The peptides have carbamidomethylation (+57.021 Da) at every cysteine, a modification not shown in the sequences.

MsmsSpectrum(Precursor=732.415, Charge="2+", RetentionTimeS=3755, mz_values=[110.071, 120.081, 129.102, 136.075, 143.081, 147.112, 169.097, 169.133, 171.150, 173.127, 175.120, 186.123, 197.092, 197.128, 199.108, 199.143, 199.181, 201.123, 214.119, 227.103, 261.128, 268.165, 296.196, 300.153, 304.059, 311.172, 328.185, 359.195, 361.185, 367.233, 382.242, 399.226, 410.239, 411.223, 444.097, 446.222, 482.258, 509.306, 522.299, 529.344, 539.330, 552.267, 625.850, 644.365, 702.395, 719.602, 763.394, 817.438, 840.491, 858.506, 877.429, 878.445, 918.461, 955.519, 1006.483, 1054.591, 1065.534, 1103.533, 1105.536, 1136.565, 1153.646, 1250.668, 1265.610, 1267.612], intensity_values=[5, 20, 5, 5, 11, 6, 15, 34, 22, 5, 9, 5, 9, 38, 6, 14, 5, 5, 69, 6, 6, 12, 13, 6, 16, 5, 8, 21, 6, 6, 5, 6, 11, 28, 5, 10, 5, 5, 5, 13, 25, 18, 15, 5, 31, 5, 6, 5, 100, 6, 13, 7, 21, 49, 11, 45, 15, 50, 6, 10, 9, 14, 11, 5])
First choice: AAAPVVDPVDAVALR, 99%
Elemental formula: C65H110N18O20; Monoisotopic mass: 1462.8144 Da; Bond coverage: 9 of 14; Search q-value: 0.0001; Protein match: Uncharacterized protein (TGME49_226980, S8G656); Residues: 105-119; Organism: Toxoplasma gondii; Observed mass: 1462.815 Da
Fragment ions:
840.491 → y8
214.119 → b3
955.519 → y9
1054.591 → y10
411.223 → internal PVVD
625.850 → y12++
529.344 → y5
296.196 → internal PVV
268.165 → internal APV
143.081 → b2
410.239 → b5
1153.646 → y11
175.120 → y1
367.233 → internal APVV
644.365 → y6
382.242 → a5
482.258 → internal PVDAV
186.123 → a3
311.172 → b4
509.306 → b6

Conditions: Sample organism: Toxoplasma gondii. enzyme=trypsin. The instrument in this experiment was Q Exactive HF.